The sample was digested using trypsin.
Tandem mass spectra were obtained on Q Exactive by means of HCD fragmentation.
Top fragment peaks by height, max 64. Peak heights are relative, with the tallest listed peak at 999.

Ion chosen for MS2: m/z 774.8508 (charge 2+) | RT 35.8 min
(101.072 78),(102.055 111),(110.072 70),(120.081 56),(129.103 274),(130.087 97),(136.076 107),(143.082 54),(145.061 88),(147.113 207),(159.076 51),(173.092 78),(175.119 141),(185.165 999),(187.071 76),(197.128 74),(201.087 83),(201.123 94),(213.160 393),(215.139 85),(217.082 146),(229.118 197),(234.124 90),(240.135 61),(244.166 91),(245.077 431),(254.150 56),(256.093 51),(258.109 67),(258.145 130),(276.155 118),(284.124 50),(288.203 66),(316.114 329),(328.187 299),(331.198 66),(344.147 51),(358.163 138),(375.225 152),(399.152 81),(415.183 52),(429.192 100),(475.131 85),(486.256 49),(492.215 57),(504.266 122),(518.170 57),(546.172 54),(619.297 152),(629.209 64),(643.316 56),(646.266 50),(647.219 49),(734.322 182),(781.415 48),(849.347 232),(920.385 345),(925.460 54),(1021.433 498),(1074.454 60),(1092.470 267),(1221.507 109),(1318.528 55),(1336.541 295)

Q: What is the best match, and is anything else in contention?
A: VLDEATADDDEVEK, 99%

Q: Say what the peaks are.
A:
185.165: a2
1021.433: y9
245.077: int(DE)
213.160: b2
920.385: y8
316.114: int(DEA)
328.187: b3
1336.541: y12
129.103: y1-18
1092.470: y10
849.347: y7
147.113: y1
229.118: int(LD)
734.322: y6
375.225: y3
619.297: y5
217.082: int(DE-28)
358.163: int(LDE)
258.145: y2-18
504.266: y4
276.155: y2
102.055: imm E
1221.507: y11
130.087: y1-17
201.123: int(LD-28)
475.131: int(DDDE)
201.087: int(EA)
173.092: int(AT)
187.071: int(AD)
1074.454: y10-18
1318.528: y12-18
159.076: int(AD-28)
344.147: int(DEV)
486.256: y4-18

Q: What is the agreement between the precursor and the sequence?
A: The expected m/z is 774.8492, making the error +2.0 ppm.